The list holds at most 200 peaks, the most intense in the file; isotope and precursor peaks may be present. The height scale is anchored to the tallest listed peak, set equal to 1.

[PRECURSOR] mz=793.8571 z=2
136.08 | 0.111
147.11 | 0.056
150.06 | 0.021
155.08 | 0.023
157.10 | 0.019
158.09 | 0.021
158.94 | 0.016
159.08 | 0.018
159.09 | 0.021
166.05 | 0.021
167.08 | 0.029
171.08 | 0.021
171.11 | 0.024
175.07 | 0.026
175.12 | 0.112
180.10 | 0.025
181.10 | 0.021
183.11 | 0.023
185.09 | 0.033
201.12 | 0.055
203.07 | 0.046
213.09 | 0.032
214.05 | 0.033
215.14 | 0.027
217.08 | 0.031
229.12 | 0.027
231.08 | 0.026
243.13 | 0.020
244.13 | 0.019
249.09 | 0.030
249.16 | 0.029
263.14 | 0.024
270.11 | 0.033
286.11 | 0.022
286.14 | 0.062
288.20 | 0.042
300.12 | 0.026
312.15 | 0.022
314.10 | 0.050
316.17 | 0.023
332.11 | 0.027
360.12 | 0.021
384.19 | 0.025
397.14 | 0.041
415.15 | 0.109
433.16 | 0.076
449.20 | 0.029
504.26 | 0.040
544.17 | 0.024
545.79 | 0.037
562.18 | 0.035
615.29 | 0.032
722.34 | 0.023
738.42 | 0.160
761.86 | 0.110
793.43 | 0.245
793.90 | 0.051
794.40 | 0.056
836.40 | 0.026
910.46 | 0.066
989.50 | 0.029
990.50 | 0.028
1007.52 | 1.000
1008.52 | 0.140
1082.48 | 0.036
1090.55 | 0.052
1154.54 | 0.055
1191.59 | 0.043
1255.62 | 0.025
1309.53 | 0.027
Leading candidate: DSETM(ox)PGN(deam)YSLSIR
Match probability: 98%
Monoisotopic mass: 1585.6930 Da | Precursor error: +4.2 ppm | Intensity explained: 63% | Bonds covered: 8 of 13 | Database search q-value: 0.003
Fragment assignments:
- 136.08: imm Y
- 155.08: internal PG
- 158.09: y(1)-NH3
- 175.07: a(2)
- 175.12: y(1)
- 183.11: internal SL-H2O
- 201.12: internal SL
- 203.07: b(2)
- 217.08: internal SE
- 231.08: internal TM(ox)-H2O
- 249.09: internal TM(ox)
- 270.11: internal PGN(deam)
- 288.20: y(2)
- 314.10: b(3)-H2O
- 332.11: b(3)
- 415.15: b(4)-H2O
- 433.16: b(4)
- 504.26: y(9)^2
- 562.18: b(5)-H2O
- 738.42: y(6)
- 761.86: parent-CH4SO^2
- 836.40: y(7)-NH3
- 910.46: y(8)
- 989.50: y(9)-H2O
- 1007.52: y(9)
- 1008.52: y(9) isotope
- 1154.54: y(10)
- 1255.62: y(11)

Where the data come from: Conditions of this sample: organism: Pseudodiploria clivosa; material: coral nubbin (tissue with skeleton). Enzyme: trypsin. Spectrometer: Orbitrap Fusion Lumos.